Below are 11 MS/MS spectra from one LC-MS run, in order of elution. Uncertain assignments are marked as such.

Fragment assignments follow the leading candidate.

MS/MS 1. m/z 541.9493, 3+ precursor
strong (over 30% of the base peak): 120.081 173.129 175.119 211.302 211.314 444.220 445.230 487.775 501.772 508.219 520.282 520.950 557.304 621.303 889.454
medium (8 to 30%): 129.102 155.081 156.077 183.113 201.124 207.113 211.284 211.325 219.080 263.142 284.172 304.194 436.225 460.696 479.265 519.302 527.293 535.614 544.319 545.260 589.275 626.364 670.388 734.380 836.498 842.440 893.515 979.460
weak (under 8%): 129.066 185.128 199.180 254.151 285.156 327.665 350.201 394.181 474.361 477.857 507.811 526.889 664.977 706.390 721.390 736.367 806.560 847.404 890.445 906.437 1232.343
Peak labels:
m/z 175.119: y1
m/z 508.219: y4
m/z 621.303: y5
m/z 734.380: y6
m/z 906.437: y8
m/z 519.302: b4
m/z 889.454: b8
m/z 445.230: b8++
m/z 501.772: b9++
m/z 444.220: y4-CH4SO
m/z 557.304: y5-CH4SO
m/z 670.388: y6-CH4SO
m/z 842.440: y8-CH4SO
m/z 350.201: b6-H2O++
m/z 436.225: b8-H2O++
m/z 207.113: a2
m/z 520.282: parent-CH4SO+++
m/z 535.614: parent-H2O+++
m/z 120.081: Imm-F
Sequences that fit: {"FSRKPTGDILAM[+15.9949]DR as its M+1 isotope": "probable"}
Formula: C69H115N21O22S | Theoretical neutral mass: 1621.8246 Da

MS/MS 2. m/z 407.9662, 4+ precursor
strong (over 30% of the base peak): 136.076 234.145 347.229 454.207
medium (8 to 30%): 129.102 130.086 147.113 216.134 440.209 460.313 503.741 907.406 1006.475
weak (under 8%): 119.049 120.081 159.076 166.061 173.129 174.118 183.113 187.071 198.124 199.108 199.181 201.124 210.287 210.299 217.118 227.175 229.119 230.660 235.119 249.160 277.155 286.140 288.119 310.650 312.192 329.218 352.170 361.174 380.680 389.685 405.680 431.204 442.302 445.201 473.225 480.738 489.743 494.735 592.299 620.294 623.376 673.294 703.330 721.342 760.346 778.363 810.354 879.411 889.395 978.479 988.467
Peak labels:
m/z 147.113: y1
m/z 234.145: y2
m/z 347.229: y3
m/z 174.118: y3++
m/z 460.313: y4
m/z 230.660: y4++
m/z 623.376: y5
m/z 312.192: y5++
m/z 235.119: b2
m/z 473.225: b4
m/z 620.294: b5
m/z 310.650: b5++
m/z 721.342: b6
m/z 361.174: b6++
m/z 778.363: b7
m/z 389.685: b7++
m/z 907.406: b8
m/z 454.207: b8++
m/z 1006.475: b9
m/z 503.741: b9++
m/z 129.102: y1-H2O
m/z 130.086: y1-NH3
m/z 216.134: y2-H2O
m/z 217.118: y2-NH3
m/z 329.218: y3-H2O
m/z 442.302: y4-H2O
m/z 703.330: b6-H2O
m/z 352.170: b6-H2O++
m/z 760.346: b7-H2O
m/z 380.680: b7-H2O++
m/z 889.395: b8-H2O
m/z 445.201: b8-H2O++
m/z 988.467: b9-H2O
m/z 494.735: b9-H2O++
m/z 592.299: a5
m/z 879.411: a8
m/z 978.479: a9
m/z 159.076: internal-TG
m/z 173.129: internal-LS-CO
m/z 183.113: internal-LS-H2O
m/z 187.071: internal-GE
m/z 199.181: internal-IL-CO
m/z 201.124: internal-LS
m/z 227.175: internal-IL
m/z 229.119: internal-EV
m/z 249.160: internal-YI-CO
m/z 277.155: internal-YI
m/z 286.140: internal-GEV
m/z 288.119: internal-TGE
m/z 120.081: Imm-F
m/z 136.076: Imm-Y
Sequences that fit: {"PHTHFTGEVYILSK": "secure"}
Formula: C76H113N19O21 | Theoretical neutral mass: 1627.8358 Da | Precursor error: -0.1 ppm

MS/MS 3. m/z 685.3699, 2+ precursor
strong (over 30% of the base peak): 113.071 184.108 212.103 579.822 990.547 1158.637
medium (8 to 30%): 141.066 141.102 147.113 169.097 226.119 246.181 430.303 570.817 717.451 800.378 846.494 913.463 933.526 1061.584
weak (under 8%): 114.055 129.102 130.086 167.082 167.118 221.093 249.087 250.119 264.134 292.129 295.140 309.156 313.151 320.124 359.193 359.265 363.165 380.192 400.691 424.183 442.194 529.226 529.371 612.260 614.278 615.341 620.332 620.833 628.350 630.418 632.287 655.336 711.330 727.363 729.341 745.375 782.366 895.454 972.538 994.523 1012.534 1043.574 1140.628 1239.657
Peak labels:
m/z 147.113: y1
m/z 246.181: y2
m/z 359.265: y3
m/z 430.303: y4
m/z 529.371: y5
m/z 630.418: y6
m/z 717.451: y7
m/z 846.494: y8
m/z 933.526: y9
m/z 990.547: y10
m/z 1061.584: y11
m/z 1158.637: y12
m/z 579.822: y12++
m/z 615.341: y13++
m/z 141.066: b1
m/z 212.103: b2
m/z 309.156: b3
m/z 380.192: b4
m/z 129.102: y1-H2O
m/z 130.086: y1-NH3
m/z 972.538: y10-H2O
m/z 1043.574: y11-H2O
m/z 1140.628: y12-H2O
m/z 570.817: y12-H2O++
m/z 292.129: b3-NH3
m/z 363.165: b4-NH3
m/z 113.071: a1
m/z 184.108: a2
m/z 141.102: internal-AP-CO
m/z 169.097: internal-AP
m/z 226.119: internal-PAG
m/z 313.151: internal-PAGS
m/z 359.193: internal-STVA
m/z 442.194: internal-PAGSE
m/z 529.226: internal-PAGSES
Sequences that fit: {"[+26.0157]-NAPAGSESTVAIVK": "favoured"}

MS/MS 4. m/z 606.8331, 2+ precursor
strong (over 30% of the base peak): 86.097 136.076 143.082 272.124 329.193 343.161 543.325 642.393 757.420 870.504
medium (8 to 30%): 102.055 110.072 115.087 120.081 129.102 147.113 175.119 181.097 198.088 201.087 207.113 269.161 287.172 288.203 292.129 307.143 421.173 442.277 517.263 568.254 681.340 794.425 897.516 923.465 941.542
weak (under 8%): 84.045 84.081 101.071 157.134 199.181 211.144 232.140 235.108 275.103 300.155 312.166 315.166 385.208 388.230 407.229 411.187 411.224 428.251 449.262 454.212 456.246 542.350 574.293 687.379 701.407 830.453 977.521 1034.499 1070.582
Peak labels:
m/z 175.119: y1
m/z 232.140: y2
m/z 329.193: y3
m/z 442.277: y4
m/z 543.325: y5
m/z 642.393: y6
m/z 757.420: y7
m/z 870.504: y8
m/z 941.542: y9
m/z 1070.582: y10
m/z 143.082: b2
m/z 272.124: b3
m/z 343.161: b4
m/z 456.246: b5
m/z 312.166: y3-NH3
m/z 115.087: a2
m/z 315.166: a4
m/z 428.251: a5
m/z 201.087: internal-AE
m/z 211.144: internal-LP
m/z 300.155: internal-AID
m/z 385.208: internal-AEAI
m/z 84.045: Imm-E-H2O
m/z 86.097: Imm-L/I
m/z 102.055: Imm-E
Sequences that fit: {"AAEAIDVTLPGR": "secure"}
Formula: C52H89N15O18 | Theoretical neutral mass: 1211.6510 Da | Precursor error: +0.5 ppm | Cleavage: one end was not made by the enzyme

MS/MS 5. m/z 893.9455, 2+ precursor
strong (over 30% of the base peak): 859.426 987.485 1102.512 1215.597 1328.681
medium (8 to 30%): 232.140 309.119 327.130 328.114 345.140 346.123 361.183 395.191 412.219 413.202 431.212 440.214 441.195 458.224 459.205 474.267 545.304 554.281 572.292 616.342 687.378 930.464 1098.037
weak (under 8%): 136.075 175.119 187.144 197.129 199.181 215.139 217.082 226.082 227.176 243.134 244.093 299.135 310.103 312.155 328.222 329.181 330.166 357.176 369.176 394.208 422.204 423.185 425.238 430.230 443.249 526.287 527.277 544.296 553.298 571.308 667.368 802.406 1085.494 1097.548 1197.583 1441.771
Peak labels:
m/z 175.119: y1
m/z 232.140: y2
m/z 361.183: y3
m/z 474.267: y4
m/z 545.304: y5
m/z 616.342: y6
m/z 687.378: y7
m/z 802.406: y8
m/z 859.426: y9
m/z 930.464: y10
m/z 987.485: y11
m/z 1102.512: y12
m/z 1215.597: y13
m/z 1328.681: y14
m/z 1441.771: y15
m/z 244.093: b2
m/z 345.140: b3
m/z 458.224: b4
m/z 571.308: b5
m/z 1085.494: y12-NH3
m/z 1197.583: y13-H2O
m/z 226.082: b2-H2O
m/z 327.130: b3-H2O
m/z 328.114: b3-NH3
m/z 440.214: b4-H2O
m/z 441.195: b4-NH3
m/z 553.298: b5-H2O
m/z 554.281: b5-NH3
m/z 667.368: b6-NH3
m/z 430.230: a4
m/z 187.144: internal-TI-CO
m/z 197.129: internal-TI-H2O
m/z 199.181: internal-II-CO
m/z 215.139: internal-TI
m/z 227.176: internal-II
m/z 243.134: internal-IE
m/z 328.222: internal-TII
m/z 329.181: internal-NTI
m/z 357.176: internal-IDGA
Sequences that fit: {"ENTIIIDGAGDAAAIEGR as its M+1 isotope": "probable"}
Formula: C74H124N22O29 | Theoretical neutral mass: 1784.8905 Da

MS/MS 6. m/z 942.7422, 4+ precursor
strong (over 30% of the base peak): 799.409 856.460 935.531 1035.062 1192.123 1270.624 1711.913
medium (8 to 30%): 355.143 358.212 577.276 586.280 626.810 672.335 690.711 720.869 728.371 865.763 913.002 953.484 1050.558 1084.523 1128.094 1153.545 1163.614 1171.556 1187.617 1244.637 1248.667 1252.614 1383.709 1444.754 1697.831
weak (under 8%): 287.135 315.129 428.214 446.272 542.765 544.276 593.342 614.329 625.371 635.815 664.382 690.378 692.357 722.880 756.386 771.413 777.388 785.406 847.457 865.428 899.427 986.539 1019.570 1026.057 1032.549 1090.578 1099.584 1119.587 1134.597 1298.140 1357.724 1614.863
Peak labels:
m/z 446.272: y4
m/z 593.342: y5
m/z 664.382: y6
m/z 935.531: y9
m/z 1050.558: y10
m/z 1187.617: y11
m/z 1244.637: y12
m/z 1357.724: y13
m/z 1444.754: y14
m/z 722.880: y14++
m/z 1614.863: y16
m/z 1711.913: y17
m/z 856.460: y17++
m/z 913.002: y18++
m/z 986.539: y19++
m/z 1035.062: y20++
m/z 690.378: y20+++
m/z 1099.584: y21++
m/z 1128.094: y22++
m/z 1163.614: y23++
m/z 1192.123: y24++
m/z 1248.667: y25++
m/z 614.329: b5
m/z 728.371: b6
m/z 799.409: b7
m/z 953.484: b9
m/z 1084.523: b10
m/z 542.765: b10++
m/z 1171.556: b11
m/z 586.280: b11++
m/z 1270.624: b12
m/z 635.815: b12++
m/z 1383.709: b13
m/z 692.357: b13++
m/z 720.869: b14++
m/z 756.386: b15++
m/z 1697.831: b17
m/z 1032.549: y10-H2O
m/z 847.457: y17-H2O++
m/z 1026.057: y20-H2O++
m/z 1090.578: y21-H2O++
m/z 1119.587: y22-NH3++
m/z 1153.545: b11-H2O
m/z 577.276: b11-H2O++
m/z 1252.614: b12-H2O
m/z 626.810: b12-H2O++
m/z 771.413: a7
m/z 315.129: internal-GAGE
m/z 358.212: internal-PFL
m/z 625.371: internal-PFLPGI
m/z 690.711: y20+++ isotope
Sequences that fit: {"YISHLNAPGMSVIGAGEPFLPGISIGHN[+0.9840]GTIAFGLTR as its M+2 isotope": "probable"}
Formula: C171H265N45O49S | Theoretical neutral mass: 3764.9349 Da

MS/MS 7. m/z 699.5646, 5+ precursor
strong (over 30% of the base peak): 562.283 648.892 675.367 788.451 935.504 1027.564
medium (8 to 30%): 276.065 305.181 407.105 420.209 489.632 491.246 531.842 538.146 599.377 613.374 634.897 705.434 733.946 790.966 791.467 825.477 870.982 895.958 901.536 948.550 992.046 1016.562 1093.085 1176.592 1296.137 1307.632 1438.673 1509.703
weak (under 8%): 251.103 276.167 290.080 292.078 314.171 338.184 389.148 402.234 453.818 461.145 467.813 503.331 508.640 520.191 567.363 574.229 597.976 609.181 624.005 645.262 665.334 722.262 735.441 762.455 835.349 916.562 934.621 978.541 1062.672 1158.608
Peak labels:
m/z 305.181: y3
m/z 420.209: y4
m/z 491.246: y5
m/z 562.283: y6
m/z 675.367: y7
m/z 338.184: y7++
m/z 788.451: y8
m/z 901.536: y9
m/z 1016.562: y10
m/z 1176.592: y11
m/z 1307.632: y12
m/z 1438.673: y13
m/z 1509.703: y14
m/z 934.621: b9
m/z 467.813: b9++
m/z 503.331: b10++
m/z 1062.672: b11
m/z 531.842: b11++
m/z 613.374: b12++
m/z 648.892: b13++
m/z 705.434: b14++
m/z 733.946: b15++
m/z 489.632: b15+++
m/z 762.455: b16++
m/z 508.640: b16+++
m/z 790.966: b17++
m/z 870.982: b18++
m/z 935.504: b19++
m/z 624.005: b19+++
m/z 992.046: b20++
m/z 1027.564: b21++
m/z 1093.085: b22++
m/z 1158.608: b23++
m/z 1296.137: b25++
m/z 276.065: internal-C[+57.0215]D
m/z 290.080: internal-C[+57.0215]E
m/z 292.078: internal-MC[+57.0215]
m/z 314.171: internal-ELA
m/z 389.148: internal-C[+57.0215]DI
m/z 407.105: internal-MC[+57.0215]D
m/z 520.191: internal-MC[+57.0215]DI
m/z 538.146: internal-MMC[+57.0215]D
m/z 791.467: b17++ isotope
Sequences that fit: {"IRKPVIAGVAGYALGGGC[+57.0215]ELAMMC[+57.0215]DIIIAADSAK as its M+2 isotope": "secure"}
Formula: C151H255N41O45S4 | Theoretical neutral mass: 3490.7809 Da

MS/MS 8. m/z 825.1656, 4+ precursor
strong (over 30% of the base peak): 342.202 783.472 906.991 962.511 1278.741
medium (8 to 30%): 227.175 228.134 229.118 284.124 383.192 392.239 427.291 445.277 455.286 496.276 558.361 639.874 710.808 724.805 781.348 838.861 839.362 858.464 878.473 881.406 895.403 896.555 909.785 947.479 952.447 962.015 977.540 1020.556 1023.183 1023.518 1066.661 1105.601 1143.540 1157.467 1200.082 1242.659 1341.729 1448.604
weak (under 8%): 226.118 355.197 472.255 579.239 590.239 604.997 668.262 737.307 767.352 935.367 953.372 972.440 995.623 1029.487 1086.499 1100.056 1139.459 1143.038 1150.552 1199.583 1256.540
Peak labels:
m/z 878.473: y7
m/z 977.540: y8
m/z 1105.601: y9
m/z 1242.659: y10
m/z 1341.729: y11
m/z 858.464: y15++
m/z 906.991: y16++
m/z 604.997: y16+++
m/z 1020.556: y18++
m/z 590.239: b5
m/z 737.307: b6
m/z 1157.467: b10
m/z 1256.540: b11
m/z 962.015: y17-H2O++
m/z 962.511: y17-NH3++
m/z 935.367: b8-H2O
m/z 1139.459: b10-H2O
m/z 472.255: internal-PGFGI
Sequences that fit: {"WGM[+15.9949]QAFDTFGVVQPGFGIVHQVNLEYLAR as its M+2 isotope": "probable"}
Formula: C153H223N39O41S | Theoretical neutral mass: 3294.6284 Da

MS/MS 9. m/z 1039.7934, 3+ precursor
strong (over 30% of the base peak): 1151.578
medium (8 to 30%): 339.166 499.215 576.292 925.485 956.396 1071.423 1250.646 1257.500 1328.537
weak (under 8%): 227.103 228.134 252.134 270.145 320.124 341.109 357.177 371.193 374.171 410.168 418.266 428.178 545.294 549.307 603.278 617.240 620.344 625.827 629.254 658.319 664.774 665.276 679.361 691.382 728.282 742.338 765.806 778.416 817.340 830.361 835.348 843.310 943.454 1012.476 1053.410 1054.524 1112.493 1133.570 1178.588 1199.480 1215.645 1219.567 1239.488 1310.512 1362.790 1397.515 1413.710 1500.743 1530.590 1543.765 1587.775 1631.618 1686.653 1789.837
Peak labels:
m/z 418.266: y4
m/z 549.307: y5
m/z 620.344: y6
m/z 691.382: y7
m/z 778.416: y8
m/z 925.485: y9
m/z 1054.524: y10
m/z 1151.578: y11
m/z 576.292: y11++
m/z 1250.646: y12
m/z 625.827: y12++
m/z 1413.710: y13
m/z 1500.743: y14
m/z 1587.775: y15
m/z 1789.837: y17
m/z 428.178: b5
m/z 499.215: b6
m/z 728.282: b9
m/z 843.310: b10
m/z 956.396: b11
m/z 1071.423: b12
m/z 1257.500: b13
m/z 1328.537: b14
m/z 1530.590: b16
m/z 1133.570: y11-H2O
m/z 410.168: b5-H2O
m/z 1053.410: b12-H2O
m/z 1239.488: b13-H2O
m/z 1686.653: b18-H2O
m/z 227.103: internal-PE
m/z 374.171: internal-PEF
m/z 603.278: internal-PEFSAA
Sequences that fit: {"DPGSAAN[+0.9840]GGDLDWAN[+0.9840]SSSYVPEFSAAMTGLK": "probable"}
Formula: C134H197N33O51S | Theoretical neutral mass: 3116.3557 Da | Precursor error: +0.9 ppm

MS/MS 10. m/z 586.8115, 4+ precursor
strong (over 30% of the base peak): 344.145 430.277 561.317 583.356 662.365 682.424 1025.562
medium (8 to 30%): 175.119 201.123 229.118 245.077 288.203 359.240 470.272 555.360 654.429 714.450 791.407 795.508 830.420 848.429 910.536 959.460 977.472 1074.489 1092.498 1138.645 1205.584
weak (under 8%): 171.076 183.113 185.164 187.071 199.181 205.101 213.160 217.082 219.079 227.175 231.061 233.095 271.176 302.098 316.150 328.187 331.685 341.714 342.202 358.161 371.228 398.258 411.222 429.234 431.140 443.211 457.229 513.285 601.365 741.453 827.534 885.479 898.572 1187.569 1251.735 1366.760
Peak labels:
m/z 175.119: y1
m/z 288.203: y2
m/z 359.240: y3
m/z 430.277: y4
m/z 561.317: y5
m/z 662.365: y6
m/z 331.685: y6++
m/z 791.407: y7
m/z 848.429: y8
m/z 977.472: y9
m/z 1092.498: y10
m/z 1205.584: y11
m/z 470.272: b4
m/z 583.356: b5
m/z 682.424: b6
m/z 341.714: b6++
m/z 795.508: b7
m/z 398.258: b7++
m/z 910.536: b8
m/z 1025.562: b9
m/z 513.285: b9++
m/z 1138.645: b10
m/z 1251.735: b11
m/z 1366.760: b12
m/z 271.176: y2-NH3
m/z 830.420: y8-H2O
m/z 959.460: y9-H2O
m/z 1074.489: y10-H2O
m/z 1187.569: y11-H2O
m/z 555.360: a5
m/z 654.429: a6
m/z 185.164: internal-VL-CO
m/z 187.071: internal-EG
m/z 199.181: internal-IL-CO
m/z 201.123: internal-LD-CO
m/z 205.101: internal-TM-CO
m/z 213.160: internal-VL
m/z 217.082: internal-DE-CO
m/z 227.175: internal-IL
m/z 229.118: internal-LD
m/z 231.061: internal-DD
m/z 233.095: internal-TM
m/z 245.077: internal-DE
m/z 302.098: internal-DEG
m/z 328.187: internal-VLD
m/z 342.202: internal-DIL
m/z 344.145: internal-LDD
m/z 358.161: internal-LDE
m/z 431.140: internal-DEGE
m/z 443.211: internal-VLDD
m/z 457.229: internal-LDDI
Sequences that fit: {"DRVVLVLDDILDEGETMAAIR as its M+1 isotope": "secure"}
Formula: C100H171N27O35S | Theoretical neutral mass: 2342.2152 Da

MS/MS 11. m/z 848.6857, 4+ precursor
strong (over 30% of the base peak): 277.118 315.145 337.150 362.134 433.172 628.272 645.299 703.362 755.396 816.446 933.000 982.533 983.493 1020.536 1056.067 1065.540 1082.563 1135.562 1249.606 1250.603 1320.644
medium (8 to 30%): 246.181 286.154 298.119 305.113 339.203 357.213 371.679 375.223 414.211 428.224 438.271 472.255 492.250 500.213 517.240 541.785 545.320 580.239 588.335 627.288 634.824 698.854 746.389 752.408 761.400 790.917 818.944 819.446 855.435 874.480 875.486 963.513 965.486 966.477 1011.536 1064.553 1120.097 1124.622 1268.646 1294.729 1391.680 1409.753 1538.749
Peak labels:
m/z 246.181: y2
m/z 375.223: y3
m/z 588.335: y5
m/z 703.362: y6
m/z 816.446: y7
m/z 963.513: y8
m/z 1020.536: y9
m/z 1135.562: y10
m/z 1249.606: y11
m/z 1320.644: y12
m/z 1391.680: y13
m/z 1538.749: y14
m/z 517.240: b4
m/z 645.299: b5
m/z 855.435: b7
m/z 983.493: b8
m/z 1082.563: b9
m/z 1268.646: b10
m/z 357.213: y3-H2O
m/z 286.154: y5-NH3++
m/z 337.150: b3-NH3
m/z 500.213: b4-NH3
m/z 627.288: b5-H2O
m/z 628.272: b5-NH3
m/z 965.486: b8-H2O
m/z 966.477: b8-NH3
m/z 1064.553: b9-H2O
m/z 1065.540: b9-NH3
m/z 315.145: internal-WQ
m/z 339.203: internal-QPL
m/z 414.211: internal-QVW
m/z 438.271: internal-PLQV
m/z 752.408: internal-PLQVWQ
m/z 1250.603: y11 isotope
Sequences that fit: {"QPQYQPLQVWQLAASLFAANN[+0.9840]GFLDNVEVK as its M+2 isotope": "probable"}
Formula: C156H233N39O46 | Theoretical neutral mass: 3388.7092 Da

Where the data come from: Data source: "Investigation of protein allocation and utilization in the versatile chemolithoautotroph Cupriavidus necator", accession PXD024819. Organism(s): Cupriavidus necator H16. Recorded for this sample: strain: H16 (DSM 428); genome: GCA_000009285.2; material: whole cells; setting: chemostat steady state; medium: minimal medium, ammonium limitation (fructose carbon source); dilution rate: 0.20 per hour. The protease here was trypsin. Which instrument and fragmentation? Q Exactive HF and HCD.